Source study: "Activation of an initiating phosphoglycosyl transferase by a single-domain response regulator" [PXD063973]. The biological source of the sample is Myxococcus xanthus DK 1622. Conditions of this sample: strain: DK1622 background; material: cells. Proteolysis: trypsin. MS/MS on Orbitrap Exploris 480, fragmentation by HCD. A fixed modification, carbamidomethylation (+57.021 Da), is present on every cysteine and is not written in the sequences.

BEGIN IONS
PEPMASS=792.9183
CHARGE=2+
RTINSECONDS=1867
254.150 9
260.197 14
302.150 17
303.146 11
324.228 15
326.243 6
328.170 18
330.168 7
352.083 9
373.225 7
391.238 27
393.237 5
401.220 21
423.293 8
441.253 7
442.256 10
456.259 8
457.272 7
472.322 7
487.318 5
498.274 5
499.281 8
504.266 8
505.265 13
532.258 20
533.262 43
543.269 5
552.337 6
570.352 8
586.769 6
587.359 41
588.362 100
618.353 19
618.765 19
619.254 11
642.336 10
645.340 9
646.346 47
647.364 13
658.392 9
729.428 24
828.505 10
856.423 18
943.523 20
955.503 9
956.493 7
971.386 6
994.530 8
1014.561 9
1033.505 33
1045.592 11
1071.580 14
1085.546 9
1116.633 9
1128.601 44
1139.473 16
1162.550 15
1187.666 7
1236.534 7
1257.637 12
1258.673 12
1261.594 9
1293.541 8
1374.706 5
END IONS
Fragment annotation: y4 (472.32), y5 (587.36), y6 (658.39), y7 (729.43), y8 (828.51), y9 (943.52), y10 (1014.56), y11 (1071.58), y12 (1128.60), y13 (1257.64)
Possible peptides:
- VDLEGGADVAADALLR (very high)
Modifications: none
From protein: Polyketide synthase type I (MXAN_4530, Q1D3S5)
Protein positions: 1958-1973
Organism: Myxococcus xanthus
Precursor neutral mass: 1583.822 Da
Order taken from the database: V1-L3, A13-R16